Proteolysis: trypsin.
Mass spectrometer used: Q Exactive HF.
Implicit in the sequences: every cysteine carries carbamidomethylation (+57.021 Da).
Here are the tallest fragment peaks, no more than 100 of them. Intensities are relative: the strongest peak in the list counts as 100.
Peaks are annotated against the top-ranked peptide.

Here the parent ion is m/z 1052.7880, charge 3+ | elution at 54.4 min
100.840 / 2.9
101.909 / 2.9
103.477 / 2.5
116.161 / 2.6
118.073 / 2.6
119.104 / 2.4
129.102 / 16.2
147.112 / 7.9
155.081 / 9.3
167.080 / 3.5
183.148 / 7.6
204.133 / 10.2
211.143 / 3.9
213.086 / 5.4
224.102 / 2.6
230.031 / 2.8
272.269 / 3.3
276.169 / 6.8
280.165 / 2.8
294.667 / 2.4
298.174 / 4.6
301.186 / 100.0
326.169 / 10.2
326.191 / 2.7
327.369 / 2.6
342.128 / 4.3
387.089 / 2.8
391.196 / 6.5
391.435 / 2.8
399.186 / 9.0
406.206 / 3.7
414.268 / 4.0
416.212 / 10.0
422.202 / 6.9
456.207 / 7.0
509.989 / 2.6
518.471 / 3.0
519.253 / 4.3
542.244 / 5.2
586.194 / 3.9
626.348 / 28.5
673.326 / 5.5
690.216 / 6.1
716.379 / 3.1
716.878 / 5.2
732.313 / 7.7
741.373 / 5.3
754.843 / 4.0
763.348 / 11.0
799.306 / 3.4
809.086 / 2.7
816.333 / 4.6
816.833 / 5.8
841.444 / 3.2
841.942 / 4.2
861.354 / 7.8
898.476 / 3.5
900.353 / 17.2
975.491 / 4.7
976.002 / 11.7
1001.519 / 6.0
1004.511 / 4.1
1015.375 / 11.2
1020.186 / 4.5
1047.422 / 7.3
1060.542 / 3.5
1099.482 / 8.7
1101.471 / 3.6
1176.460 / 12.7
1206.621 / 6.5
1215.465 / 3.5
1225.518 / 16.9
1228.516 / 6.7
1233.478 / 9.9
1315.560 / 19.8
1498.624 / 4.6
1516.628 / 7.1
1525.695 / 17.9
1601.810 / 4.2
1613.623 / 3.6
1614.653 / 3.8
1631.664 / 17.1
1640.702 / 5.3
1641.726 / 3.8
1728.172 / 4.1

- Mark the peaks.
  301.186 y3
626.348 y6
1315.560 y12
1525.695 y14
1631.664 b15
129.102 y1-18
1176.460 b10
763.348 y14^2+
326.169 int DPL
204.133 y2
416.212 y4
1233.478 b11
155.081 int GP
399.186 y4-17
1099.482 y10
147.112 y1
861.354 b7
732.313 b6
183.148 int PL-28
1047.422 b9
1516.628 b14
456.207 int KDPD
276.169 b2
1228.516 y11
391.196 b3
816.833 b15^2+ isotope
213.086 int DP
1640.702 y15
741.373 y7
542.244 int PLSED
816.333 b15^2+
1498.624 b14-18
298.174 int PLS
342.128 int PDE
754.843 y14-17^2+
211.143 int PL
1614.653 b15-17
1215.465 b11-18
280.165 int PLS-18

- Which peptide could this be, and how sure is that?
  FKDPDEEGEEGPSVDPLSEDENDPLDPGK
P(correct): 0.90

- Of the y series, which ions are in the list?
  y1, y2, y3, y4, y6, y7, y10, y11, y12, y14 and y15.

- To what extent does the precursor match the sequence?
  The m/z should be 1052.7932 in theory, so the error is -5.0 ppm.

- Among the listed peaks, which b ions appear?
  b2, b3, b6, b7, b9, b10, b11, b14 and b15.